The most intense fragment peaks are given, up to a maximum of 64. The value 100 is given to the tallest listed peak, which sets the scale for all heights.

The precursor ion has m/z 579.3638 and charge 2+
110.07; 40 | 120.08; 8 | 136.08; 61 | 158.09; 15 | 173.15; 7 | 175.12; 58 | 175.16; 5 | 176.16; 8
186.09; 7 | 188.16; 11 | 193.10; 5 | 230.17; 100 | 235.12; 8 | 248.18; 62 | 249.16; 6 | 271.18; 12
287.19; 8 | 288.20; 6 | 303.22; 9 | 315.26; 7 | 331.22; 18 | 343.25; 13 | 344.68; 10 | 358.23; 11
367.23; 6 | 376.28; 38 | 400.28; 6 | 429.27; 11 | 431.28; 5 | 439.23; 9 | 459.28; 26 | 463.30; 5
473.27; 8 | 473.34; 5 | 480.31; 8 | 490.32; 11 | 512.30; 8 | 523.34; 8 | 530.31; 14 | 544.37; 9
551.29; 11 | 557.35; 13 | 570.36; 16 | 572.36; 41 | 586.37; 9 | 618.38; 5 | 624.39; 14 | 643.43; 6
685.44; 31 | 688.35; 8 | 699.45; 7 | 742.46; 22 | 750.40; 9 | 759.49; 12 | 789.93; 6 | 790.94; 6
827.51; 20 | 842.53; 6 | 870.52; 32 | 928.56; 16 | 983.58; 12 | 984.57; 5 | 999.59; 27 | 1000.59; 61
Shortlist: {"(tmt)-TQLLGQLR": 0.99}
Modified residues: a TMT 6/10/11-plex tag on the N-terminus
Theoretical neutral mass: 1156.7131 Da
Explained intensity: 41%
Backbone bonds with an ion: 7 of 7
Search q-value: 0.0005
Labelled peaks:
110.07; 40 unknown | 120.08; 8 unknown | 136.08; 61 unknown | 158.09; 15 y1-NH3 | 173.15; 7 unknown | 175.12; 58 y1 | 175.16; 5 unknown | 176.16; 8 unknown
186.09; 7 unknown | 188.16; 11 unknown | 193.10; 5 unknown | 230.17; 100 intact tag | 235.12; 8 unknown | 248.18; 62 unknown | 249.16; 6 unknown | 271.18; 12 y2-NH3
287.19; 8 unknown | 288.20; 6 y2 | 303.22; 9 a1 | 315.26; 7 unknown | 331.22; 18 b1 | 343.25; 13 unknown | 344.68; 10 unknown | 358.23; 11 unknown
367.23; 6 unknown | 376.28; 38 unknown | 400.28; 6 unknown | 429.27; 11 unknown | 431.28; 5 a2 | 439.23; 9 unknown | 459.28; 26 b2 | 463.30; 5 unknown
473.27; 8 unknown | 473.34; 5 unknown | 480.31; 8 unknown | 490.32; 11 unknown | 512.30; 8 unknown | 523.34; 8 unknown | 530.31; 14 unknown | 544.37; 9 a3
551.29; 11 unknown | 557.35; 13 unknown | 570.36; 16 prec-H2O++ | 572.36; 41 b3 | 586.37; 9 y5 | 618.38; 5 unknown | 624.39; 14 unknown | 643.43; 6 unknown
685.44; 31 b4 | 688.35; 8 unknown | 699.45; 7 y6 | 742.46; 22 b5 | 750.40; 9 unknown | 759.49; 12 unknown | 789.93; 6 unknown | 790.94; 6 unknown
827.51; 20 y7 | 842.53; 6 a6 | 870.52; 32 b6 | 928.56; 16 unknown | 983.58; 12 unknown | 984.57; 5 unknown | 999.59; 27 unknown | 1000.59; 61 unknown

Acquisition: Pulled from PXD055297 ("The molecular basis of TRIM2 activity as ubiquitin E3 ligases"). Organisms in this study: Homo sapiens and Mus musculus. The sample: method: TMT isobaric labelling, high pH reversed-phase fractionation, nanoLC-MS/MS DDA; fraction: fraction 3. Protease used: trypsin. Dissociation method: HCD.